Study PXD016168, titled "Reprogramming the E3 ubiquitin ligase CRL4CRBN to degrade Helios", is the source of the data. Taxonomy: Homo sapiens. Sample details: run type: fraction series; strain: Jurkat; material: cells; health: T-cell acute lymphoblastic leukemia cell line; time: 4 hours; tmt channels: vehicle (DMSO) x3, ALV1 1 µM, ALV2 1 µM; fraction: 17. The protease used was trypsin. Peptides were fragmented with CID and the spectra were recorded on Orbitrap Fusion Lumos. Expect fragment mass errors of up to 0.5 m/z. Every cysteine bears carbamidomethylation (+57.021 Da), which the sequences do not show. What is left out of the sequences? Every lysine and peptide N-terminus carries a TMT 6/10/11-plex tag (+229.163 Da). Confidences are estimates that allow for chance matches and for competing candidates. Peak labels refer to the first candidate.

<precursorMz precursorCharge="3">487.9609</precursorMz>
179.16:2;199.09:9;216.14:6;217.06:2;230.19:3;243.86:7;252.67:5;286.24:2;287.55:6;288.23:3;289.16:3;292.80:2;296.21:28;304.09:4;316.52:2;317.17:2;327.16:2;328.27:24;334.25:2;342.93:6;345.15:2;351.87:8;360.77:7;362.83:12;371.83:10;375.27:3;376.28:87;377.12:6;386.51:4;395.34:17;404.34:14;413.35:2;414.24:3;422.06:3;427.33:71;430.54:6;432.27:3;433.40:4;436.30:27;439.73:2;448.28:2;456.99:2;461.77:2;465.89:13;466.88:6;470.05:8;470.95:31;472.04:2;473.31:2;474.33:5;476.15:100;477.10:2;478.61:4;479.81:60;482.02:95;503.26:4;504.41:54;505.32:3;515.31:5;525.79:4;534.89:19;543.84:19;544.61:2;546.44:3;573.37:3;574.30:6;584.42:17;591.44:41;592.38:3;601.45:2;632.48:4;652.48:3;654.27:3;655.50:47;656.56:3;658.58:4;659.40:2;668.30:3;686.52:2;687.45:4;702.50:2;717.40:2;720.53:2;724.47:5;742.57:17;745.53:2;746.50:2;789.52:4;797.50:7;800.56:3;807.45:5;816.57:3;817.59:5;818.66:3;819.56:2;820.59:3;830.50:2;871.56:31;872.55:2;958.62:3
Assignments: [(376.28, "y1"), (504.41, "y2"), (591.44, "y3"), (296.21, "y3(2+)"), (720.53, "y4"), (360.77, "y4(2+)"), (807.45, "y5"), (404.34, "y5(2+)"), (584.42, "b3"), (655.50, "b4"), (328.27, "b4(2+)"), (742.57, "b5"), (371.83, "b5(2+)"), (871.56, "b6"), (436.30, "b6(2+)"), (958.62, "b7"), (479.81, "b7(2+)"), (543.84, "b8(2+)"), (573.37, "y3-H2O"), (395.34, "y5-H2O(2+)"), (362.83, "b5-H2O(2+)"), (427.33, "b6-H2O(2+)"), (470.95, "b7-H2O(2+)"), (534.89, "b8-H2O(2+)"), (482.02, "parent-H2O(3+)"), (377.12, "y1 13C"), (505.32, "y2 13C"), (592.38, "y3 13C"), (656.56, "b4 13C"), (872.55, "b6 13C")]
Peptide: LQIASESQK [99%]
Elemental formula: C58[13C]8H114N14[15N]2O20 | Precursor error: +0.3 ppm | Explained intensity: 68% | Bond coverage: 6 of 8 | From protein: Mitotic checkpoint serine/threonine-protein kinase BUB1 beta (BUB1B, O60566) | Order not fixed by the main ion series: L1-I3